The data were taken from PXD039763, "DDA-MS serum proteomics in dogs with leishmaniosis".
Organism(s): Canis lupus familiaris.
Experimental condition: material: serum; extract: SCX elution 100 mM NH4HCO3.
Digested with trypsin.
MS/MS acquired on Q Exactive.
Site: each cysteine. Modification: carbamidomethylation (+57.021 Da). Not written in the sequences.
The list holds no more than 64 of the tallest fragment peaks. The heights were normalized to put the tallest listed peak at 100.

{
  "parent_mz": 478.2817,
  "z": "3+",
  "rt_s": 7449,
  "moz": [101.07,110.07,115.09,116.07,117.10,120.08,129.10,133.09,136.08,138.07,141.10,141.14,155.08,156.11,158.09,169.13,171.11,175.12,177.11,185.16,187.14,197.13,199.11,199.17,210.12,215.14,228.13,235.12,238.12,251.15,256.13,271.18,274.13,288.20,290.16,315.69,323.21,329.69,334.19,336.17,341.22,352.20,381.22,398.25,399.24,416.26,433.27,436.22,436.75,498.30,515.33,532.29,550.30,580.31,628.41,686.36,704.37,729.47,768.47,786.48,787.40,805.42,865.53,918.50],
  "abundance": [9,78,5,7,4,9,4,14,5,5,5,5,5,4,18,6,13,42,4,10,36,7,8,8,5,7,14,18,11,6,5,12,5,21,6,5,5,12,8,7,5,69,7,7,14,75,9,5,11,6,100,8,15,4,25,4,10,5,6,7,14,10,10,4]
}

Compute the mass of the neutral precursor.
1431.823 Da [(m/z − 1.00728) × 3].

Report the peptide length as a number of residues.
Number of residues: 13.

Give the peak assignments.
y1 +R at 175.12, y2 +L at 288.20, y3 +Q at 416.26, y4 +V at 515.33, y5 +L at 628.41, y6 +T at 729.47, y7 +G at 786.48, b2 +TL at 215.14, b3 +H at 352.20, b5 +PT at 550.30, b7 +PG at 704.37, b8 +T at 805.42, b9 +L at 918.50, y1-NH3 at 158.09, y2-NH3 at 271.18, y3-H2O at 398.25, y3-NH3 at 399.24, y4-NH3 at 498.30, y7-H2O at 768.47, y8-H2O at 865.53, y8-H2O++ at 433.27, b2-H2O at 197.13, b3-H2O at 334.19, b5-H2O at 532.29, b7-H2O at 686.36, a2 at 187.14, internal-PG at 155.08, internal-PT-CO at 171.11, internal-PT at 199.11, internal-VQ at 228.13, internal-HP at 235.12, internal-TPG-H2O at 238.12, internal-LH at 251.15, internal-TPG at 256.13, internal-HPT at 336.17, internal-LVQ at 341.22, imm Q at 101.07, imm H at 110.07

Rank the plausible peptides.
TLHPTPGTLVQLR (confidence 99%)

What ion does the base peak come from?
Assignment for m/z 515.33: y4, i.e. the last 4 residues (VQLR), charge 1+.